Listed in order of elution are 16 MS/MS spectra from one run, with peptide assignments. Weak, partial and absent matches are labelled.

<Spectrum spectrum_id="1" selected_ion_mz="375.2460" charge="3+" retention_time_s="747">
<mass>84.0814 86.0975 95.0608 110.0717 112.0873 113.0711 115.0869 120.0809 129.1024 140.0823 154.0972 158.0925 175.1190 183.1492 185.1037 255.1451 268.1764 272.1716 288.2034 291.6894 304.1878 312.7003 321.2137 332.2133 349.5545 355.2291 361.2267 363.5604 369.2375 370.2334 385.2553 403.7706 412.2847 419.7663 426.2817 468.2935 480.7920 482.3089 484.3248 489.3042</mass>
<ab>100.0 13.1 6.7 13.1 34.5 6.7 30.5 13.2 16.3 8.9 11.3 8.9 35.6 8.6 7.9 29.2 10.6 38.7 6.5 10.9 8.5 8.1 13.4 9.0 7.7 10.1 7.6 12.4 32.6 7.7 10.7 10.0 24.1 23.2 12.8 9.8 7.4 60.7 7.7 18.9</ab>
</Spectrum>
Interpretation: KRVTRPLPR isolated at M+1
Confidence: 0.99
Other possibilities: none in contention
Fragment annotation: imm K-NH3 = 84.08, y4 = 482.31, y2 = 272.17, y1 = 175.12, imm R-NH3 = 112.09, precursor-NH3^3+ = 369.24, y2-NH3 = 255.15, y7^2+ = 419.77, y8-NH3^2+ = 489.30, b5^2+ = 321.21, imm L/I = 86.10, b7^2+ = 426.28, y3 = 385.26, b2-NH3 = 268.18, b4-NH3 = 468.29, y8^3+ = 332.21, y1-NH3 = 158.09, b5-NH3^2+ = 312.70, y6^2+ = 370.23, b6-NH3^2+ = 361.23

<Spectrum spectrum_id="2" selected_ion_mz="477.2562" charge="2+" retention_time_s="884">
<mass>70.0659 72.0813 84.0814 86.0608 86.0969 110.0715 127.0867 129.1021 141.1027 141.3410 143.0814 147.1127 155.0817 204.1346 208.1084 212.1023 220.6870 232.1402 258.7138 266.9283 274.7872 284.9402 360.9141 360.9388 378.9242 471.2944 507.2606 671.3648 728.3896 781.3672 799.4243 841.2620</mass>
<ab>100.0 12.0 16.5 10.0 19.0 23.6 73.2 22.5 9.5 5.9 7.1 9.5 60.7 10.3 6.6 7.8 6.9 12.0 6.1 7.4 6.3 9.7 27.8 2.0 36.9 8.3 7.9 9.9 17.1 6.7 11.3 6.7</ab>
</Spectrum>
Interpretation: GPAGP(+15.99)SGPIGK
Confidence: 0.65
Other possibilities: GPAGPSGP(+15.99)IGK, probability 0.05
Fragment annotation under the best match: imm P = 70.07, a2 = 127.09, b2 = 155.08, y1-H2O = 129.10, imm L/I = 86.10, y8 = 728.39, imm K-NH3 = 84.08, y9 = 799.42, y2 = 204.13, y7 = 671.36, y1 = 147.11, y5 = 471.29, b3-H2O = 208.11

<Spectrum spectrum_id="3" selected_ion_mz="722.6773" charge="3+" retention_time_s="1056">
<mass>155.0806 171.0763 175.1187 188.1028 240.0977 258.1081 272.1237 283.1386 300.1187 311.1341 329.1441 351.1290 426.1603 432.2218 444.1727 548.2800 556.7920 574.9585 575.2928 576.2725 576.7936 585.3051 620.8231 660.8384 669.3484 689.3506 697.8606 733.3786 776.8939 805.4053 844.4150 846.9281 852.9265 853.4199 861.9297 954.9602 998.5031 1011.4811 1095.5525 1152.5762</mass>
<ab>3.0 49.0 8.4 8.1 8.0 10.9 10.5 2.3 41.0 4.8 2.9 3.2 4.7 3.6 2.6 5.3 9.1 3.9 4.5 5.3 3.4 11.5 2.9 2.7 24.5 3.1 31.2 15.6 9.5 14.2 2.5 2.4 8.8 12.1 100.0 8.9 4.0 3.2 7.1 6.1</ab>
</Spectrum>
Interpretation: GSP(+15.99)GEP(+15.99)GSAGPAGPP(+15.99)GLRGSP(+15.99)GSR
Confidence: 0.75
Other possibilities: none in contention
Fragment annotation: y19^2+ = 861.93, P(+15.99)G internal = 171.08, P(+15.99)GE internal = 300.12, y15^2+ = 697.86, y14^2+ = 669.35, y16^2+ = 733.38, y18^2+ = 805.41, y19-NH3^2+ = 853.42, y12^2+ = 585.31, b3 = 258.11, y17^2+ = 776.89, y11^2+ = 556.79, y21^2+ = 954.96, y19-H2O^2+ = 852.93, y1 = 175.12, b3-H2O = 240.10, y11-NH3 = 1095.55, y12-NH3 = 1152.58, y11-NH3^2+ = 548.28, y6 = 576.27, b5-H2O = 426.16, y10-NH3 = 998.50, y4 = 432.22, y12-NH3^2+ = 576.79, y22^2+ = 1011.48, y15-NH3^2+ = 689.35, GP internal = 155.08, P(+15.99)GSA internal = 329.14, y13^2+ = 620.82, y14-NH3^2+ = 660.84, b5 = 444.17, GPAG internal = 283.14

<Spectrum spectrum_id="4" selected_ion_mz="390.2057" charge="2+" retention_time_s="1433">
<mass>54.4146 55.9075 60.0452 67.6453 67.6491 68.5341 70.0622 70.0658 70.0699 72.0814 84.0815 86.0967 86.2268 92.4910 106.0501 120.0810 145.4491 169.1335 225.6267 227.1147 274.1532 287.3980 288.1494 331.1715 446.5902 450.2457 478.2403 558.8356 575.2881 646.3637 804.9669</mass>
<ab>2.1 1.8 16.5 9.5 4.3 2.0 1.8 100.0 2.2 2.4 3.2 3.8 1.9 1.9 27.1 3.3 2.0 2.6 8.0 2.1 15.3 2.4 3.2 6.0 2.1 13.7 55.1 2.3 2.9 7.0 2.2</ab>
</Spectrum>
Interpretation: SRSFPVS
Confidence: 0.90
Other possibilities: none in contention
Fragment annotation: imm P = 70.07, b4 = 478.24, y1 = 106.05, a1 = 60.05, a4 = 450.25, b3 = 331.17, imm F = 120.08, b5^2+ = 288.15, b5 = 575.29, imm V = 72.08, b2-NH3 = 227.11

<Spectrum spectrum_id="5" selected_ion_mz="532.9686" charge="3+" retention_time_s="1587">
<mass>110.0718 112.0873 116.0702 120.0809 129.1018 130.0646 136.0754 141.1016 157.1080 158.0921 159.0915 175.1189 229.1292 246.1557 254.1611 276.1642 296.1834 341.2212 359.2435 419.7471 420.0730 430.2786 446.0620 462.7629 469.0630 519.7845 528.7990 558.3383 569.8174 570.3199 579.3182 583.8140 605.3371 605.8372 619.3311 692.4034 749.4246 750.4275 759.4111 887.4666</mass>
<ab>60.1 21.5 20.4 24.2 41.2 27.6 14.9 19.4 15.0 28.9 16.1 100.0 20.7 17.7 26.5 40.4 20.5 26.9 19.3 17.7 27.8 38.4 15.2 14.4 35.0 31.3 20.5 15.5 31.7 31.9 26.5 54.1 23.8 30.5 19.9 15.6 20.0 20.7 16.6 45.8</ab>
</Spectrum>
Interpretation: RRPWLGASNQALAR isolated at M+1
Confidence: 0.99
Other possibilities: none in contention
Fragment annotation: y1 = 175.12, b10^2+ = 583.81, y9 = 887.47, y4 = 430.28, b9^2+ = 519.78, y1-NH3 = 158.09, b4-NH3 = 579.32, RP internal = 254.16, imm R-NH3 = 112.09, b6-NH3 isotope = 750.43, y2-NH3 = 229.13, b2-NH3 = 296.18, b6-NH3 = 749.42, b11^2+ = 619.33, y3 = 359.24, y2 = 246.16, y7 = 759.41, imm W = 159.09, b5-NH3 = 692.40, y5 = 558.34, b2^2+ = 157.11, b8^2+ = 462.76

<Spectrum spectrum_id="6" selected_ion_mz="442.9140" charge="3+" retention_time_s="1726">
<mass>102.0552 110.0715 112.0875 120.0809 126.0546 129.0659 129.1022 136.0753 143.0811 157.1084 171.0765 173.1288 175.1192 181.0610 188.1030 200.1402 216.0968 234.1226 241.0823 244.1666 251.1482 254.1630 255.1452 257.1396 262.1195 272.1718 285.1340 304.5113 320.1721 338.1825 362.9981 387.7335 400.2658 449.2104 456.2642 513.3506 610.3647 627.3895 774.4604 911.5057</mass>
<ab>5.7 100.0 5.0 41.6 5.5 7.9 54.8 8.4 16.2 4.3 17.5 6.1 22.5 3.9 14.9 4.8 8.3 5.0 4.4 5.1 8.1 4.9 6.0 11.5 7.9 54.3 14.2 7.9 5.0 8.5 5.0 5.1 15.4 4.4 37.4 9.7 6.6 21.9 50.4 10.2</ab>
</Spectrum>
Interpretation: NTSLHFNLKPR
Confidence: 0.99
Other possibilities: none in contention
Fragment annotation: imm H = 110.07, y2 = 272.17, y6 = 774.46, imm F = 120.08, y7^2+ = 456.26, y1 = 175.12, y5 = 627.39, y3 = 400.27, a2 = 188.10, HF internal = 285.13, HF-CO internal = 257.14, y7 = 911.51, y4 = 513.35, SLH internal = 338.18, b2 = 216.10, LH internal = 251.15, FN internal = 262.12, y5-NH3 = 610.36, y2-NH3 = 255.15, y6^2+ = 387.73, FN-CO internal = 234.12, SLH-H2O internal = 320.17, imm R-NH3 = 112.09, y2-H2O = 254.16, y1-H2O = 157.11

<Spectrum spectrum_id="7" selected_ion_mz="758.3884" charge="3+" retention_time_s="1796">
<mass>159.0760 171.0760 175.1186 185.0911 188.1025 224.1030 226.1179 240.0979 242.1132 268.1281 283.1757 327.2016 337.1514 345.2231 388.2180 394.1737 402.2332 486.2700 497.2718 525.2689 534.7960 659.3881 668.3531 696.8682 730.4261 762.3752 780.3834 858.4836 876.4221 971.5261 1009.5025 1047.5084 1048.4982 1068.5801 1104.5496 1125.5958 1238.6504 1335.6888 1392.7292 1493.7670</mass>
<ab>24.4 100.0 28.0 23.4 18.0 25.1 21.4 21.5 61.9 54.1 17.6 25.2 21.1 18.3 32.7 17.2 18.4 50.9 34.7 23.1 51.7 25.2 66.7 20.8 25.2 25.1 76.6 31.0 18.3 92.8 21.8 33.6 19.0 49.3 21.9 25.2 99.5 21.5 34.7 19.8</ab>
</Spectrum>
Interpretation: TGPP(+15.99)GPSGITGPP(+15.99)GPP(+15.99)GAAGKEGIR
Confidence: 0.65
Other possibilities: none in contention
Fragment annotation: P(+15.99)G internal = 171.08, y13 = 1238.65, y10 = 971.53, b9 = 780.38, y14^2+ = 668.35, GPS internal = 242.11, GPP(+15.99) internal = 268.13, y11^2+ = 534.80, y10^2+ = 486.27, y11 = 1068.58, y15 = 1392.73, y9 = 858.48, y1 = 175.12, y6 = 659.39, y7 = 730.43, y12 = 1125.60, GPS-H2O internal = 224.10, b9-H2O = 762.38, b2 = 159.08, PS internal = 185.09, P(+15.99)GPSGI internal = 525.27, y22^2+ = 1009.50, y14 = 1335.69, y15^2+ = 696.87, y16 = 1493.77, y3 = 345.22

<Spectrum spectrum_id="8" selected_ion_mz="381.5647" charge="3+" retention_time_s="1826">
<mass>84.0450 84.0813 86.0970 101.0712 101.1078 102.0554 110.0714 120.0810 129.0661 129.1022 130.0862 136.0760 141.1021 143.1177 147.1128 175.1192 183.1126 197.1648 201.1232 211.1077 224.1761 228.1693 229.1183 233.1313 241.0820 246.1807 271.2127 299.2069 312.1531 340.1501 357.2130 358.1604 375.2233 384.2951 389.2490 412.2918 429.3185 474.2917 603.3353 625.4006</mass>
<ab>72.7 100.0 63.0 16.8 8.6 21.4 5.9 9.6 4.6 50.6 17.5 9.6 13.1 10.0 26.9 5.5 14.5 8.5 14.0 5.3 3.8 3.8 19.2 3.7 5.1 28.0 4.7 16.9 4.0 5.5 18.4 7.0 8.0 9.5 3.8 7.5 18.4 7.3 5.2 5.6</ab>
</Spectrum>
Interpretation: KIGLQEVEVK
Confidence: 0.99
Other possibilities: none in contention
Fragment annotation: imm K-NH3 = 84.08, imm E-H2O = 84.05, imm L/I = 86.10, y1-H2O = 129.10, y2 = 246.18, y1 = 147.11, imm E = 102.06, y3-H2O = 357.21, y1-NH3 = 130.09, b3 = 299.21, imm Q = 101.07, b3-H2O^2+ = 141.10, a4 = 384.30, a1 = 101.11, y3 = 375.22, b4 = 412.29, y4 = 474.29, EVE internal = 358.16, EVE-H2O internal = 340.15, y5 = 603.34, a3 = 271.21, y2-H2O = 228.17, b2-H2O = 224.18

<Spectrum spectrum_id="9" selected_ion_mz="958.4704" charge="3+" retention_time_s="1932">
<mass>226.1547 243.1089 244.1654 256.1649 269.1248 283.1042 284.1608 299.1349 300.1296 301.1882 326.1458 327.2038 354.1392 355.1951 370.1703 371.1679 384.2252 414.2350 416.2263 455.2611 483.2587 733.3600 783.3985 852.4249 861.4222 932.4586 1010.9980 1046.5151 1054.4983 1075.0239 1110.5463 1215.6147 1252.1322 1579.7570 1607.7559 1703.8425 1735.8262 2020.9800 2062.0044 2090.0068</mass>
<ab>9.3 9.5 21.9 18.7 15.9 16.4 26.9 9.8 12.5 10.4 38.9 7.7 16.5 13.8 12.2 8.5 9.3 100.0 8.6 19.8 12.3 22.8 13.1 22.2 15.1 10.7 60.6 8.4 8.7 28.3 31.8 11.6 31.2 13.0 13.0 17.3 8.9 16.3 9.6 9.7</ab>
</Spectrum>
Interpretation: GANGAP(+15.99)GIAGAP(+15.99)GFP(+15.99)GARGPSGPQGPSGAP(+15.99)GPK
Confidence: 0.35
Other possibilities: none in contention
Fragment annotation: y4 = 414.24, y22^2+ = 1011.00, y25^2+ = 1110.55, y28^2+ = 1252.13, y24^2+ = 1075.02, y3-NH3 = 284.16, y19^2+ = 852.42, y2 = 244.17, y19 = 1703.84, b5-NH3 = 354.14, b4-NH3 = 283.10, y22 = 2020.98, b20^2+ = 861.42, AP(+15.99)GI internal = 355.20, y9 = 783.40, b19-NH3 = 1607.76, b4 = 300.13, P(+15.99)GIAGA internal = 483.26, SGPQ internal = 370.17, y3 = 301.19, GAP(+15.99)G internal = 299.13, b3 = 243.11, y2-H2O = 226.15, b5 = 371.17, y23^2+ = 1046.52

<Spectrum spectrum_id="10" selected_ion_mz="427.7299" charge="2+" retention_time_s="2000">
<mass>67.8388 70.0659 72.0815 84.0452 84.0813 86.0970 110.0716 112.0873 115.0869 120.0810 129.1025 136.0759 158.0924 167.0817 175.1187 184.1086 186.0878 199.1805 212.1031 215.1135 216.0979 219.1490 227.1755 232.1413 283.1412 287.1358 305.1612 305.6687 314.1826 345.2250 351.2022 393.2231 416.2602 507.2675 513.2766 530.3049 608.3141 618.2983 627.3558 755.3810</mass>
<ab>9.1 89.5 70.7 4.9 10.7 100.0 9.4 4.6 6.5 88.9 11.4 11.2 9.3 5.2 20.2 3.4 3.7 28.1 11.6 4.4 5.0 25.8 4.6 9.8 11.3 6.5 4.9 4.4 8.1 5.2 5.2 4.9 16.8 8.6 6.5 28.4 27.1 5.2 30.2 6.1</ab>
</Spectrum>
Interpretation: VFTNAFR
Confidence: 0.90
Other possibilities: none in contention
Fragment annotation: imm F = 120.08, imm V = 72.08, y5 = 608.31, a2 = 219.15, y1 = 175.12, y1-NH3 = 158.09, y4 = 507.27, TNA internal = 287.14, y6 = 755.38, y3 = 393.22, y2-NH3 = 305.16, imm R-NH3 = 112.09

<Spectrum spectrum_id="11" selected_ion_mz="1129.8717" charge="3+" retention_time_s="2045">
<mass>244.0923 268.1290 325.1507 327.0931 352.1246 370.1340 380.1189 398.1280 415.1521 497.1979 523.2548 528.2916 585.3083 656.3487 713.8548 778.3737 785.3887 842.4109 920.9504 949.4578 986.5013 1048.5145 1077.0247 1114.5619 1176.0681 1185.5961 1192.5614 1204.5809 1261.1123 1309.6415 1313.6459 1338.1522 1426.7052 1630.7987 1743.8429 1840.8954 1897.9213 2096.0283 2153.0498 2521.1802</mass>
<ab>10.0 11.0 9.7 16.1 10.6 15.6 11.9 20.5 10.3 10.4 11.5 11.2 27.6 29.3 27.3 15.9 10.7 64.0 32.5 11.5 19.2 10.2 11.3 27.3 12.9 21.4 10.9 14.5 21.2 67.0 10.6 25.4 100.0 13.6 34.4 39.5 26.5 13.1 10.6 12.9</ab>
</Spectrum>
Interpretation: unknown

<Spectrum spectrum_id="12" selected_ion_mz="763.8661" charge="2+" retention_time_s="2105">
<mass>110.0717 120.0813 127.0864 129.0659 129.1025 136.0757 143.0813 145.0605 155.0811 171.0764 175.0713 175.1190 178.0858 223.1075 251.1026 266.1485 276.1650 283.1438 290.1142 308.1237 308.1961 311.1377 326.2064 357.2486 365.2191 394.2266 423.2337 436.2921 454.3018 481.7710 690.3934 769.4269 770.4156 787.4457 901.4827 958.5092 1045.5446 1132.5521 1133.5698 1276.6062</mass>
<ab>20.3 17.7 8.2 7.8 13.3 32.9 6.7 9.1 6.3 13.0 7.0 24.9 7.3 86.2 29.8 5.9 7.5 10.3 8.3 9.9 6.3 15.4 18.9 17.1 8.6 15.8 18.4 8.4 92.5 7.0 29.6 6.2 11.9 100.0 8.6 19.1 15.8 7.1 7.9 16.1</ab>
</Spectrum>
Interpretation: SYGSSSGNPPAVFTR
Confidence: 0.99
Other possibilities: none in contention
Fragment annotation: y7 = 787.45, a2 = 223.11, imm Y = 136.08, b2 = 251.10, y6 = 690.39, y1 = 175.12, y9 = 958.51, y3 = 423.23, imm F = 120.08, y7^2+ = 394.23, y10 = 1045.54, y7-NH3 = 770.42, b3 = 308.12, GS internal = 145.06, y8 = 901.48, PPAV internal = 365.22, b3-H2O = 290.11, y2 = 276.17, SS internal = 175.07, y7-H2O = 769.43, PPA internal = 266.15

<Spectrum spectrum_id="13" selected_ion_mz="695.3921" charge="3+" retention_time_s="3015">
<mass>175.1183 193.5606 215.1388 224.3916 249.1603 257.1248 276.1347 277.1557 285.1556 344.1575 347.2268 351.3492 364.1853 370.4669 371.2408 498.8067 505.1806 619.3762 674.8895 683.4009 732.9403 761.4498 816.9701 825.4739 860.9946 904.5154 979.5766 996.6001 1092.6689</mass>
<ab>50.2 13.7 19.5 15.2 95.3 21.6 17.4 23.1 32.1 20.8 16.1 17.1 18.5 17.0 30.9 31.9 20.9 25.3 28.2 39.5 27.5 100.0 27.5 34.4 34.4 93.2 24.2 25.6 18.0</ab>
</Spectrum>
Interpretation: LYSAQGVQQLGLELGRPVR
Confidence: 0.99
Other possibilities: none in contention
Fragment annotation: y14^2+ = 761.45, a2 = 249.16, y17^2+ = 904.52, y1 = 175.12, y12^2+ = 683.40, y15^2+ = 825.47, y16^2+ = 860.99, QGV internal = 285.16, y9^2+ = 498.81, y3 = 371.24, y12-NH3^2+ = 674.89, y13^2+ = 732.94, y15-NH3^2+ = 816.97, y9 = 996.60, y11^2+ = 619.38, y9-NH3 = 979.58, b2 = 277.16, QQ internal = 257.12, SAQG internal = 344.16, b3 = 364.19, y10-NH3 = 1092.67

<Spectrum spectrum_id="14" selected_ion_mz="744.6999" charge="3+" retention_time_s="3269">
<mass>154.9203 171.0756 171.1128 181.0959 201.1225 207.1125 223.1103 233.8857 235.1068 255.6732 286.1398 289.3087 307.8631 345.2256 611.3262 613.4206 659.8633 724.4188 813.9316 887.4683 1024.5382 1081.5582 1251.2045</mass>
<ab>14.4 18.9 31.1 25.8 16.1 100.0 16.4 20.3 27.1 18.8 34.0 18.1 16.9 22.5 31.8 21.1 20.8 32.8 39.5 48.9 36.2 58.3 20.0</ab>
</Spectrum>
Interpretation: SFQENPTSFLGHYLHEVAR
Confidence: 0.90
Other possibilities: none in contention
Fragment annotation: a2 = 207.11, y9 = 1081.56, y7 = 887.47, y14^2+ = 813.93, y8 = 1024.54, PTS internal = 286.14, y6 = 724.42, y5 = 611.33, LG internal = 171.11, b2 = 235.11, y3 = 345.23

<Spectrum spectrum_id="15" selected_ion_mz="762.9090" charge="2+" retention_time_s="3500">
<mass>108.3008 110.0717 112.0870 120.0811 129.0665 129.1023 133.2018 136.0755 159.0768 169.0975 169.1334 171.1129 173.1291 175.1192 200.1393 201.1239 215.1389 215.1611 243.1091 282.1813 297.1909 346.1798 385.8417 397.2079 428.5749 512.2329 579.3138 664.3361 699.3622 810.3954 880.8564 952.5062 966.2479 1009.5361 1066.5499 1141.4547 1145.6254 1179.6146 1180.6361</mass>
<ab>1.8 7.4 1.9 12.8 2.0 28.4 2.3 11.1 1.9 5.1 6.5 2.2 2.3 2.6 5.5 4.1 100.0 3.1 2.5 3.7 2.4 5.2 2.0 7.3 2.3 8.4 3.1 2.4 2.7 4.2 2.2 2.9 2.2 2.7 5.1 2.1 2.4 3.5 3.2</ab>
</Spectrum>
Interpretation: AKPALDDLGQGLMPV
Confidence: 0.85
Other possibilities: none in contention
Fragment annotation: y2 = 215.14, PALDD internal = 512.23, PALD internal = 397.21, b2 = 200.14, y3 = 346.18, PA internal = 169.10, b11 = 1066.55, PAL internal = 282.18, b6-NH3 = 579.31, b10 = 1009.54, GQG internal = 243.11, b3 = 297.19, LG internal = 171.11

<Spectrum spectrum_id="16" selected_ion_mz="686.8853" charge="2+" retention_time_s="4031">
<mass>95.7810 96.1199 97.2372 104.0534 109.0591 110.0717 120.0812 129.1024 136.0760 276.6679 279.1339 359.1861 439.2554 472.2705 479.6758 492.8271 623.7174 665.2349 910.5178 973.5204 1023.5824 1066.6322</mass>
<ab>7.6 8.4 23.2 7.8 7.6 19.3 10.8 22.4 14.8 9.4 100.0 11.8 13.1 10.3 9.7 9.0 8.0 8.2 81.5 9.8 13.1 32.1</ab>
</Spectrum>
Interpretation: AMRLPIIDIAPY
Confidence: 0.80
Other possibilities: none in contention
Fragment annotation: y2 = 279.13, b8 = 910.52, imm Y = 136.08, PIID internal = 439.26, b3 = 359.19, b4 = 472.27, imm M = 104.05

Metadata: Sample species: Rattus rattus. Sample details: material: limb bone; extract: acid-insoluble guanidine hydrochloride extract. Peptides were produced with trypsin as the protease. Instrument | Q Exactive HF.